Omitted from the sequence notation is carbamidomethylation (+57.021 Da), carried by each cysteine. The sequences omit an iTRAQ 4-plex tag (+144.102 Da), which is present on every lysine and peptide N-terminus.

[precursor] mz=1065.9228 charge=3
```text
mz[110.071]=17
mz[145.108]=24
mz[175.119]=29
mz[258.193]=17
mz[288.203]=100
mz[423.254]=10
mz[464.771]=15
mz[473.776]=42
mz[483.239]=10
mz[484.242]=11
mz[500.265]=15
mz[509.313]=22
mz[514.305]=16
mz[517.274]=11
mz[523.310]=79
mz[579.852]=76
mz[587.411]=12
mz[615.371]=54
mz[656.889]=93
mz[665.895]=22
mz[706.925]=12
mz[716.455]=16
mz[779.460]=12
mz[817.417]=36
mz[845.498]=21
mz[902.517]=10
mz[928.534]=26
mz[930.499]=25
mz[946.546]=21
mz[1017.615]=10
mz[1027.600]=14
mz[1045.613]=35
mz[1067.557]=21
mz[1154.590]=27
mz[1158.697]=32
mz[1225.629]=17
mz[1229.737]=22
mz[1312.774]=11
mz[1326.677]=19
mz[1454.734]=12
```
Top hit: LGKEETVLATVQALQTASHLSQQADLR, very strong, 99%
Mods: only the fixed ones
Formula: C132[13C]6H235N39[15N]2O45
Monoisotopic mass: 3194.7503 Da
Error: -1.2 ppm
Intensity explained: 92%
Bonds covered: 19 of 26
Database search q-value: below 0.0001
Observed mass: 3194.747 Da
What each peak is: 110.07 -> Imm-H; 145.11 -> tag ion; 175.12 -> y1; 258.19 -> b1; 288.20 -> y2; 423.25 -> b5++; 464.77 -> b6-H2O++; 473.78 -> b6++; 514.31 -> b7-H2O++; 523.31 -> b7++; 579.85 -> b8++; 587.41 -> b3; 615.37 -> b9++; 656.89 -> b10-H2O++; 665.90 -> b10++; 716.46 -> b4; 779.46 -> b12++; 817.42 -> y7; 845.50 -> b5; 928.53 -> b6-H2O; 930.50 -> y8; 946.55 -> b6; 1017.62 -> a7; 1027.60 -> b7-H2O; 1045.61 -> b7; 1067.56 -> y9; 1154.59 -> y10; 1158.70 -> b8; 1225.63 -> y11; 1229.74 -> b9; 1312.77 -> b10-H2O; 1326.68 -> y12; 1454.73 -> y13

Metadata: Sample from Mus musculus. Sample details: material: sperm; itraq mix: Cmtm4 knockout and wild type. Proteins were subjected to digestion with trypsin. Source instrument: Q Exactive.